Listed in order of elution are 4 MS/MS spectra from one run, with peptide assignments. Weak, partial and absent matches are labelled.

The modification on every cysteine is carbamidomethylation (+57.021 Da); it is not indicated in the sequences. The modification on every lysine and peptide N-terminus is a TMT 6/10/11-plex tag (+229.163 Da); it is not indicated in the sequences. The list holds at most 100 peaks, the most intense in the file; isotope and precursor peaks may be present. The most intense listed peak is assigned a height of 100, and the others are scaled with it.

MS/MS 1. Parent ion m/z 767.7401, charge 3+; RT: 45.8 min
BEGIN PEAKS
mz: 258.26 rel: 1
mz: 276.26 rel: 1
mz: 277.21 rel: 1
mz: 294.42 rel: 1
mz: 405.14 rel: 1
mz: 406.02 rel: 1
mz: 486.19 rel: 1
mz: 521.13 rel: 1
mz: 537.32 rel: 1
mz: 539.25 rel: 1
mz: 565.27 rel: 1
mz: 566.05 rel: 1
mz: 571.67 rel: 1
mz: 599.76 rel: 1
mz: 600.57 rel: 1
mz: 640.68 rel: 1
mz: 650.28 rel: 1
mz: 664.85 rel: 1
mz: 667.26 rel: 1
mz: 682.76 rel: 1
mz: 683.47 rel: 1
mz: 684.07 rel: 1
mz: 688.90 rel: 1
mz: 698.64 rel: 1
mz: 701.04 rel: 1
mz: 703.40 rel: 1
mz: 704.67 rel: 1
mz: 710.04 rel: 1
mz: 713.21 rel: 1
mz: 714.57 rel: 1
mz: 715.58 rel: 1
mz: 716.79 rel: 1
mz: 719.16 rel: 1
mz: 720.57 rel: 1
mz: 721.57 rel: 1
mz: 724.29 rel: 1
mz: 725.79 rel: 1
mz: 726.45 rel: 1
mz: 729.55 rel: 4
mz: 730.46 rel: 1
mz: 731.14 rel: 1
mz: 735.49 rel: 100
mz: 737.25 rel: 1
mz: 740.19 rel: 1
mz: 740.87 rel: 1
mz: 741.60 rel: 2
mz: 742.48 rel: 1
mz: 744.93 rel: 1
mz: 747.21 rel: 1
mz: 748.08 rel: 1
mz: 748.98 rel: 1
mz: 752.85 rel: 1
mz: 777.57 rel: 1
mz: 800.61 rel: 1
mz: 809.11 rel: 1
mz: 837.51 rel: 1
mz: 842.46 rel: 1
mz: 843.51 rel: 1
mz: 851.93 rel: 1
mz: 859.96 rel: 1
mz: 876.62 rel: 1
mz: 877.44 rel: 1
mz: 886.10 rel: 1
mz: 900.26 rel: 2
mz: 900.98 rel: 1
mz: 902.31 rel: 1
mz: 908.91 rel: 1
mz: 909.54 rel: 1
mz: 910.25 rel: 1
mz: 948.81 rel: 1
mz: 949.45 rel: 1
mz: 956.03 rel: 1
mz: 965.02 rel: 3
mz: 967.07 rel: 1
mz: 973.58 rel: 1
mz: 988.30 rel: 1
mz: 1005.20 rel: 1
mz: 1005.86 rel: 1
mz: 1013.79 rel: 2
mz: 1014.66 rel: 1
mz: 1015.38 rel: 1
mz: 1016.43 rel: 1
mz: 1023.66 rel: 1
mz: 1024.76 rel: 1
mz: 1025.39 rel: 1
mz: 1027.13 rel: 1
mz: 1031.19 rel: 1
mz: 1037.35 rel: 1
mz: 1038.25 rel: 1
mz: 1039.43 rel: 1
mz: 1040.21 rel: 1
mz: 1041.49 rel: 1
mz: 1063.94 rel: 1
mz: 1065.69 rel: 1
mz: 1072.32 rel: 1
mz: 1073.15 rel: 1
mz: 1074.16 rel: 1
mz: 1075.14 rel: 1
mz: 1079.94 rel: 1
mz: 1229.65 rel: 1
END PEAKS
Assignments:
965.02 b11-H3PO4²⁺
735.49 precursor-H3PO4³⁺
Likeliest peptide: KQKGS(+79.97)EENLDETR
Assignment confidence: 0.45
Competing matches: KQKGSEENLDET(+79.97)R - 0.15

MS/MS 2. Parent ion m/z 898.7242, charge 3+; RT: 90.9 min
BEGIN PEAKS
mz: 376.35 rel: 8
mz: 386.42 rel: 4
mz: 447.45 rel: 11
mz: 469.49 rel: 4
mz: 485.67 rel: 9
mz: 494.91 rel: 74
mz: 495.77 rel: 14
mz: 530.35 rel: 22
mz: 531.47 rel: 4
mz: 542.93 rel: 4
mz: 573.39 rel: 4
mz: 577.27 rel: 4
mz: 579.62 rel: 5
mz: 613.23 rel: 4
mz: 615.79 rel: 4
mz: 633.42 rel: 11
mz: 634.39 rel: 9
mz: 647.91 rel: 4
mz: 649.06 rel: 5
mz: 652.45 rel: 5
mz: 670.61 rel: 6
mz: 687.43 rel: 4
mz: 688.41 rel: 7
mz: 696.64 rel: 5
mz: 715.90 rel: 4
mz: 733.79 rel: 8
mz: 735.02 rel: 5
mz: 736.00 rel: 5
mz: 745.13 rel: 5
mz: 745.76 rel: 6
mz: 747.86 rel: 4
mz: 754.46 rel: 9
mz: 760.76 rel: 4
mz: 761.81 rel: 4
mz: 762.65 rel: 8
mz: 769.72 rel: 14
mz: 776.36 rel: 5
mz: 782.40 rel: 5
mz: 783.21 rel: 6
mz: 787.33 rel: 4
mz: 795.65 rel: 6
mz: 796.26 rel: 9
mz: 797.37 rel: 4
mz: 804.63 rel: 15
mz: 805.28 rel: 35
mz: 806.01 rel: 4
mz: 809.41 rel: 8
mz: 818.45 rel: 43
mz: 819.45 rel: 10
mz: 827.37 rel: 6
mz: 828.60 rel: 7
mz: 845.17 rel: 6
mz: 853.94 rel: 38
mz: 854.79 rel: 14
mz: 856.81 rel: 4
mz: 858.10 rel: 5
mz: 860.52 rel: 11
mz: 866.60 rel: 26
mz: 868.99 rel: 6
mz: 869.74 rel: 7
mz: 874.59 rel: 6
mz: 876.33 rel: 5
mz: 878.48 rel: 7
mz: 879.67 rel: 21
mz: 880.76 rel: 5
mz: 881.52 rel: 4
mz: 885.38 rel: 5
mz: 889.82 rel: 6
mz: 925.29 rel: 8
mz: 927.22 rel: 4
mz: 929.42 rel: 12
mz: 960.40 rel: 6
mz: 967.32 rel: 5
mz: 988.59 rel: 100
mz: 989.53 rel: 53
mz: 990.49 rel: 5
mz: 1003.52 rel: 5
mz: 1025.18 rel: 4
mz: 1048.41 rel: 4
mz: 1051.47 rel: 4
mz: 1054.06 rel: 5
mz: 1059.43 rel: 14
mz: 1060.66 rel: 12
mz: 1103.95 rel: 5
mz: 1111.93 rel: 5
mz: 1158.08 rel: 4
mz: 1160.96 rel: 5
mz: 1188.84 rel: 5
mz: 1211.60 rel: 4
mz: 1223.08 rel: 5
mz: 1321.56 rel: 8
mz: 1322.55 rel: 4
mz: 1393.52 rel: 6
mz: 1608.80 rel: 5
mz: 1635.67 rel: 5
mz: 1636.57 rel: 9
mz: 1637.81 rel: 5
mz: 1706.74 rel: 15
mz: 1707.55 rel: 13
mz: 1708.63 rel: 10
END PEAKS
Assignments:
376.35 y1
447.45 y2
633.42 y4
988.59 y7
494.91 y7²⁺
687.43 y12²⁺
885.38 y16²⁺
1321.56 b11
754.46 b13²⁺
1635.67 b15
818.45 b15²⁺
1706.74 b16
853.94 b16²⁺
647.91 b12-H3PO4²⁺
733.79 b14-H3PO4²⁺
769.72 b15-H3PO4²⁺
809.41 b15-H2O²⁺
1608.80 b16-H3PO4
805.28 b16-H3PO4²⁺
530.35 a4 or y8²⁺
989.53 y7 M+1
1322.55 b11 M+1
1707.55 b16 M+1
Likeliest peptide: AGEAS(+79.97)AES(+79.97)TGAADGAAPEEGEAK
Assignment confidence: 0.45
Competing matches: AGEAS(+79.97)AEST(+79.97)GAADGAAPEEGEAK - 0.35; AGEASAES(+79.97)T(+79.97)GAADGAAPEEGEAK - 0.10

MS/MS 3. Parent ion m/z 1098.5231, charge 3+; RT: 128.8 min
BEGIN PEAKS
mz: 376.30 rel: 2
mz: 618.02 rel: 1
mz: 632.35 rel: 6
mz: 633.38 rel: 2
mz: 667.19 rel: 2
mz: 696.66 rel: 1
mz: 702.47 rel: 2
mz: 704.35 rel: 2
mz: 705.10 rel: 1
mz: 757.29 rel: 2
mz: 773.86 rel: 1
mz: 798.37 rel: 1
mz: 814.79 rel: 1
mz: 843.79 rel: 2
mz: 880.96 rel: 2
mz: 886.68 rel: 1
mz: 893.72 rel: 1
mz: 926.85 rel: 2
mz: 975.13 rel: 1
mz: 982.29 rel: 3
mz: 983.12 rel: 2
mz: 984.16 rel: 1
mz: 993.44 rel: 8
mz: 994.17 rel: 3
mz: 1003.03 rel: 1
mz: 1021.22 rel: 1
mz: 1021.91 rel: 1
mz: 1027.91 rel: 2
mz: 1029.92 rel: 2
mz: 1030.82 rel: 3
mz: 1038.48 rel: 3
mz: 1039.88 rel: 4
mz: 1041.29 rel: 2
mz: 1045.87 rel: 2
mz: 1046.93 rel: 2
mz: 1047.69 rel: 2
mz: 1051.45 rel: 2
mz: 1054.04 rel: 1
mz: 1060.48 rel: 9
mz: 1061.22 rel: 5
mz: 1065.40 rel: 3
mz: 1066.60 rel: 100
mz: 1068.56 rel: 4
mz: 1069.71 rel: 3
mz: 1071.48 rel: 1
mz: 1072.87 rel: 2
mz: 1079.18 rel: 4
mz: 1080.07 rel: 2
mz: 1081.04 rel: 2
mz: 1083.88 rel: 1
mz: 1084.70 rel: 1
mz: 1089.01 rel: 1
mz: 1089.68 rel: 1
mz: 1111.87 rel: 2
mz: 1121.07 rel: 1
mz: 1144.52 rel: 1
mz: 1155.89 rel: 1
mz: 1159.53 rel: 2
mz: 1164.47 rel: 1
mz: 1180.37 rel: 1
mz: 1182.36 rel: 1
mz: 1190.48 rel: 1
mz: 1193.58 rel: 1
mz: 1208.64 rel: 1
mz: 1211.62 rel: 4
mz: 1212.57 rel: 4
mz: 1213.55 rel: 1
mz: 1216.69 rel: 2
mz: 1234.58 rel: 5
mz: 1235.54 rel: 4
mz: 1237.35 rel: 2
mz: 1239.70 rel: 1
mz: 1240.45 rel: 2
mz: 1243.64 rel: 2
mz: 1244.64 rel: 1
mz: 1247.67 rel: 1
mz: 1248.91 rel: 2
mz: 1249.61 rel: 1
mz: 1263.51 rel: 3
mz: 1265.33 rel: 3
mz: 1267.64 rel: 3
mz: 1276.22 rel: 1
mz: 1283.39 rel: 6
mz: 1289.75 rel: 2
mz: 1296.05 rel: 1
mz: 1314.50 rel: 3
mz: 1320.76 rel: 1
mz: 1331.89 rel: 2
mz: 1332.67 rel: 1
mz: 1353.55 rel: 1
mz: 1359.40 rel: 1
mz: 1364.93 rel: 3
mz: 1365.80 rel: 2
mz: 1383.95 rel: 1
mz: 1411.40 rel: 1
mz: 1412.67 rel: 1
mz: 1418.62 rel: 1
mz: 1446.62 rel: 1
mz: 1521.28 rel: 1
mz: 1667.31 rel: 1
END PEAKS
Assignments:
1038.48 y7
1234.58 y9
993.44 y15²⁺
632.35 b4
1079.18 b18²⁺
1216.69 y9-H2O
1211.62 b11-H3PO4
1265.33 b22-H3PO4²⁺
633.38 b4 M+1
1235.54 y9 M+1
Likeliest peptide: TEGDSPAAALS(+79.97)PQMHQEPVQQDFSGK
Assignment confidence: 0.85
Competing matches: TEGDS(+79.97)PAAALSPQMHQEPVQQDFSGK - 0.05

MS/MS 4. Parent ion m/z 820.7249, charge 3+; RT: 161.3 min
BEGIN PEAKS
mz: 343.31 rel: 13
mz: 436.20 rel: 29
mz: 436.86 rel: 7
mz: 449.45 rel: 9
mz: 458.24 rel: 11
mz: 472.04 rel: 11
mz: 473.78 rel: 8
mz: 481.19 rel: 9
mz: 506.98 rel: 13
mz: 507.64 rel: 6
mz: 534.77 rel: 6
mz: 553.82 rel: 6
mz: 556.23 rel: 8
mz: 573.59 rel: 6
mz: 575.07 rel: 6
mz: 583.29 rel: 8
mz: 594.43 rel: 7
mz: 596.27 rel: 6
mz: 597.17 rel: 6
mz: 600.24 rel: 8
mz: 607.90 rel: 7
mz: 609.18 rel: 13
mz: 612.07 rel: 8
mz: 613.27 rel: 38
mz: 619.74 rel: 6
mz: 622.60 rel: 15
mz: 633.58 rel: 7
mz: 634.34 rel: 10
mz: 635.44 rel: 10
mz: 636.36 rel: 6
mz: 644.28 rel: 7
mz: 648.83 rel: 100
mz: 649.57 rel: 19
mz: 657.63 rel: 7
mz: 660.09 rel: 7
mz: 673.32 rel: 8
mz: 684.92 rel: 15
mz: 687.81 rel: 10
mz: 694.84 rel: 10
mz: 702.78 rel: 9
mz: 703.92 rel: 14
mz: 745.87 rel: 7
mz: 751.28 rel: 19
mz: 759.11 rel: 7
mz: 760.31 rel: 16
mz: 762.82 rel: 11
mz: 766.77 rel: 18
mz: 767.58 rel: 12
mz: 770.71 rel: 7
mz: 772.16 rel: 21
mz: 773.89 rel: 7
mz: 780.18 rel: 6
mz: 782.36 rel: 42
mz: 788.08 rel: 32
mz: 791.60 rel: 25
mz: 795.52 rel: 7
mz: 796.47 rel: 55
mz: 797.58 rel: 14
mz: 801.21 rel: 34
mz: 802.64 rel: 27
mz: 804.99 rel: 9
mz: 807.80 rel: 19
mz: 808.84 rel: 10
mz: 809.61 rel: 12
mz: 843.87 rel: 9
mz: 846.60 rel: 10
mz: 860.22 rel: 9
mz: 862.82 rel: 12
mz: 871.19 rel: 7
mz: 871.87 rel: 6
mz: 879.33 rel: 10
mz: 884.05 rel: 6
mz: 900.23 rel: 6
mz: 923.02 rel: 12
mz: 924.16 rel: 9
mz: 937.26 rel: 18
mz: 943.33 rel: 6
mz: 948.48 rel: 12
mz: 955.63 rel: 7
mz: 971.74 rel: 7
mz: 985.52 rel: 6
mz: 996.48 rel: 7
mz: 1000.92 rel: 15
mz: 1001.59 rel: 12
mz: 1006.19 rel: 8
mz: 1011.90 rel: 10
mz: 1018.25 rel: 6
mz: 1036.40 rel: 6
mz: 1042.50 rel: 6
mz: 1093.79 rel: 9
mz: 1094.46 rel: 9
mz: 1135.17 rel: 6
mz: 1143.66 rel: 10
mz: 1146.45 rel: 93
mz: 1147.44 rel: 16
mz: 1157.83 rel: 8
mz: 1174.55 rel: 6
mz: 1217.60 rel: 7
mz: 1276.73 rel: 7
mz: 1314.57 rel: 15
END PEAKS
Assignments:
343.31 y3
760.31 y6
948.48 y8
1146.45 y10
1217.60 y11
609.18 y11²⁺
795.52 y15²⁺
622.60 b10²⁺
1314.57 b11
1143.66 b20²⁺
613.27 b10-H2O²⁺
648.83 b11-H2O²⁺
791.60 b14-H2O²⁺
1094.46 b20-H3PO4²⁺
782.36 b5-H2O or y16-H3PO4²⁺
788.08 precursor-H3PO4³⁺
1147.44 y10 M+1
Likeliest peptide: WEIAAAAAETAPTSTYSS(+79.97)PAR
Assignment confidence: 0.60
Competing matches: WEIAAAAAETAPTSTY(+79.97)SSPAR - 0.15; WEIAAAAAETAPTSTYS(+79.97)SPAR - 0.10

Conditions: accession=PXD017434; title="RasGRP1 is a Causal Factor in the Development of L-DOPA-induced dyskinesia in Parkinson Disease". The sample was sourced from Mus musculus. Conditions of this sample: material: striatum; treatment: L-DOPA; extract: phosphopeptide enrichment (Fe-NTA). The sample was digested using trypsin. Run on Orbitrap Fusion, fragmented with CID. Fragment m/z values are accurate only to about 0.5.